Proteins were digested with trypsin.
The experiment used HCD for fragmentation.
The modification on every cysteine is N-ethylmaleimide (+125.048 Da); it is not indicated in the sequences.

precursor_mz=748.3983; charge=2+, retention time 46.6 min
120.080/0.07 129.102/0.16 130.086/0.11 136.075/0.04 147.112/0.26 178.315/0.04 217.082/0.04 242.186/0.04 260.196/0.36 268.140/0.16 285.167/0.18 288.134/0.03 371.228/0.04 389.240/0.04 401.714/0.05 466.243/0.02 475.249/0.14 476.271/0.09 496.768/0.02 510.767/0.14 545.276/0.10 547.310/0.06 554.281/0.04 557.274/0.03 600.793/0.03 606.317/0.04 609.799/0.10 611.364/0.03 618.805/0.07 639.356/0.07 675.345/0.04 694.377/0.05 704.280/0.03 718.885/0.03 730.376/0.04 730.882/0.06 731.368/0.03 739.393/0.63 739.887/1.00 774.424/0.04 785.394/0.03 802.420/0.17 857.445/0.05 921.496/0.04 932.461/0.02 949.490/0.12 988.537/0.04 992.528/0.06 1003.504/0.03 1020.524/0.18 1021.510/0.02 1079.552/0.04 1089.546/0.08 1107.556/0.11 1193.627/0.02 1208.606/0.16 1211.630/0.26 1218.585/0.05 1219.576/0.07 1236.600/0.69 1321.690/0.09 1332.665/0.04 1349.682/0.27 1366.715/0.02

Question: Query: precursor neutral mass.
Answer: 1494.782 Da, obtained as 2 × (m/z − 1.00728).

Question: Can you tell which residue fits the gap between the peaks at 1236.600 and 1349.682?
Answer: A difference of 113.082 is observed; it matches leucine or isoleucine (L/I), residue mass 113.084.

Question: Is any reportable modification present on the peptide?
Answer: The answer is no.

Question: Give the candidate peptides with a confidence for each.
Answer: QRPGTVYFASELK (confidence 99%)

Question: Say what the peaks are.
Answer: 120.080 immonium F, 129.102 y1-H2O, 130.086 y1-NH3, 136.075 immonium Y, 147.112 y1, 217.082 internal SE, 242.186 y2-H2O, 260.196 y2, 268.140 b2-NH3, 285.167 b2, 371.228 y3-H2O, 389.240 y3, 401.714 b7 2+, 466.243 b8-H2O 2+, 475.249 b8 2+, 476.271 y4, 510.767 b9 2+, 545.276 b10-H2O 2+, 547.310 y5, 554.281 b10 2+, 606.317 y11 2+, 609.799 b11-H2O 2+, 611.364 a6, 618.805 b11 2+, 639.356 b6, 675.345 b12 2+, 694.377 y6, 739.393 p-H2O 2+, 739.887 p-NH3 2+, 774.424 a7, 785.394 b7-NH3, 802.420 b7, 857.445 y7, 921.496 a8, 932.461 b8-NH3, 949.490 b8, 992.528 a9, 1003.504 b9-NH3, 1020.524 b9, 1089.546 b10-H2O, 1107.556 b10, 1193.627 y11-H2O, 1208.606 a11, 1211.630 y11, 1218.585 b11-H2O, 1219.576 b11-NH3, 1236.600 b11, 1321.690 a12, 1332.665 b12-NH3, 1349.682 b12